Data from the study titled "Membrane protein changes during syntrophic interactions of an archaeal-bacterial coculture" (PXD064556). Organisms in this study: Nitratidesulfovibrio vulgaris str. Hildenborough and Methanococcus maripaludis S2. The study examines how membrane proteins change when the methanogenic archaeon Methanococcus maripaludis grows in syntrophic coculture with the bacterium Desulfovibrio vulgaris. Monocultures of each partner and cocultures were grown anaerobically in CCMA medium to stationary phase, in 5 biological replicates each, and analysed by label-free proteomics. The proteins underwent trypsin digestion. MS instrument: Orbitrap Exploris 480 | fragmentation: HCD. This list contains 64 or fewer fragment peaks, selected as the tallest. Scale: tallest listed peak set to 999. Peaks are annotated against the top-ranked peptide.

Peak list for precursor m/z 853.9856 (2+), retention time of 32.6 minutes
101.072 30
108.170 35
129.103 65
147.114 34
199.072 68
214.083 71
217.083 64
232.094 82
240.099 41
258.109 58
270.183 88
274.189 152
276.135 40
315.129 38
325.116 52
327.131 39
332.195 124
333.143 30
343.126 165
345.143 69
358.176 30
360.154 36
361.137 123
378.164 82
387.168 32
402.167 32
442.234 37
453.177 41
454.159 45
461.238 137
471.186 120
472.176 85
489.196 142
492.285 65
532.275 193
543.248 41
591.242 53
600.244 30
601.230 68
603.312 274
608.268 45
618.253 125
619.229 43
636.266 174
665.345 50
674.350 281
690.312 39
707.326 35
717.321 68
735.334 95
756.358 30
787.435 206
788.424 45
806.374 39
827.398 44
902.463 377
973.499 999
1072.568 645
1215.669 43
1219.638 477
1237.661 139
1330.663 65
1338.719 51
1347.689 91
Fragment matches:
mz,ion
147.114,y1+ +K
492.285,y4+ +PFT
1237.661,y10+
1338.719,y11+ +T
270.183,b3+ +GVI
1215.669,b11+
1219.638,y10-H2O+
129.103,a2+
Leading candidate: GVIVTPYTLRDPFTK (good)
Modified residues: none
Elemental formula: C80H127N19O22
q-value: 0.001
Protein's organism: Methanococcus maripaludis
Measured neutral mass: 1705.957 Da
Order taken from the database: G1-I3, P6-D11, P12-T14
Likely interfering peptide: SGSEQFVADLAAAENAK, charge 2, m/z 854.41; its peaks: b3+ 232.094, y3+ 332.195, b4+ 361.137, y4+ 461.238, b5+ 489.196, y5+ 532.275, y6+ 603.312, b6+ 636.266, y7+ 674.350, b7+ 735.334, y8+ 787.435, b8+ 806.374, y9+ 902.463, y10+ 973.499, y11+ 1072.568